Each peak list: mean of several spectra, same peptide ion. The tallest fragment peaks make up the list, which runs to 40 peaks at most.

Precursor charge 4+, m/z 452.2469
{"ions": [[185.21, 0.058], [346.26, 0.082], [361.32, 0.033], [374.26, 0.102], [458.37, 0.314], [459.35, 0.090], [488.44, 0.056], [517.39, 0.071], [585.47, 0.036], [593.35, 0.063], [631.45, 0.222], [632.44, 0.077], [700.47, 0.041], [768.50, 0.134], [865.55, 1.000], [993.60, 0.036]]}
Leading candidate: PGAFLVDLKPHNQDVR - highly likely
Modifications: none; Order not shown by the fragments: P1-V6, Q13-R16
Ion assignments: a(5) (458.37), y(8)-H2O++ (488.44), y(4) (517.39), b(6) (585.47), y(5) (631.45), y(5) M+1 (632.44), b(7) (700.47), y(6) (768.50), y(7) (865.55), y(8) (993.60)

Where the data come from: Sample source (organism): Zea mays. The fragments were produced by HCD. Low-resolution MS/MS; allow 0.5 m/z on fragment masses.